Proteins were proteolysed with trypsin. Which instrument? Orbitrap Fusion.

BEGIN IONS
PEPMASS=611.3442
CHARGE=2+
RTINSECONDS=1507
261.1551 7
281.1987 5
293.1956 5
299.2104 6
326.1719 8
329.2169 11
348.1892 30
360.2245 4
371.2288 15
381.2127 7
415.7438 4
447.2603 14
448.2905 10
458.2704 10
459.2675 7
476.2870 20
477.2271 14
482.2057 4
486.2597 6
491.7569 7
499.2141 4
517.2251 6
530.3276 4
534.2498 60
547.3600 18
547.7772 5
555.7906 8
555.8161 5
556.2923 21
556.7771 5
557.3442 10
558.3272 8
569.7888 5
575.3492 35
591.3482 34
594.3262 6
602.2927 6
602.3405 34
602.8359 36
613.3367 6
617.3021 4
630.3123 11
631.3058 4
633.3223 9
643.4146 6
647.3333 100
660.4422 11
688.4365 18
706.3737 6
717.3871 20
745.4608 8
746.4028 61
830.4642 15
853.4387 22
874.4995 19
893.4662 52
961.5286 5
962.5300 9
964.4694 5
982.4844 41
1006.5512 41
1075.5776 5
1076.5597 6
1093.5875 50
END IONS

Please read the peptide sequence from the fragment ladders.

Neutral precursor mass: 1220.674 Da, from m/z 611.3442 at charge 2+.

For the y series, read from the C-terminus and start from water plus a proton (19.018):
y2 261.1551: +242.1373 = possibly E + L/I, or K + N
y3 348.1892: +87.0341 = S
y4 477.2271: +129.0379 = E
y5 534.2498: +57.0227 = G
y6 647.3333: +113.0835 = L/I
y7 746.4028: +99.0695 = V
y8 893.4662: +147.0634 = F
y9 1006.5512: +113.0850 = L/I
y10 1093.5875: +87.0363 = S
What remains between the final y ion and the whole peptide (MH+)? 128.09 = K

The b ladder begins at 1.007 (a proton) and is read from the N-terminus:
b 329.2169: +328.2096 = a gap that this step does not resolve
b 476.2870: +147.0701 = F
b 575.3492: +99.0622 = V
b 688.4365: +113.0873 = L/I
b 745.4608: +57.0243 = G
b 874.4995: +129.0387 = E
b 961.5286: +87.0291 = S
b 1075.5776: +114.0490 = N
What remains between the final b ion and the whole peptide (MH+, less water)? 128.09 = K

For the matched peptide, KSLFVLGESNK, the calculated mass is 1220.676 Da. Caveat: nothing in these steps tells L from I.

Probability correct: 0.99
Labelled peaks: 261.16 is y(2) | 329.22 is b(3) | 348.19 is y(3) | 360.22 is int. LFV | 447.26 is int. SLFV | 448.29 is a(4) | 458.27 is b(4)-H2O | 459.27 is b(4)-NH3 | 476.29 is b(4) | 477.23 is y(4) | 517.23 is y(5)-NH3 | 534.25 is y(5) | 547.36 is a(5) | 557.34 is b(5)-H2O | 558.33 is b(5)-NH3 | 575.35 is b(5) | 602.34 is parent-H2O++ | 602.84 is parent-NH3++ | 630.31 is y(6)-NH3 | 647.33 is y(6) | 660.44 is a(6) | 688.44 is b(6) | 745.46 is b(7) | 746.40 is y(7) | 874.50 is b(8) | 893.47 is y(8) | 961.53 is b(9) | 1006.55 is y(9) | 1075.58 is b(10) | 1076.56 is y(10)-NH3 | 1093.59 is y(10)
Likely interfering peptide: LKEFDPIYAK/2 at m/z 612.34, with 371.23 is b(3) | 381.21 is y(3) | 591.35 is y(5) | 633.32 is b(5) | 706.37 is y(6) | 853.44 is y(7) | 982.48 is y(8)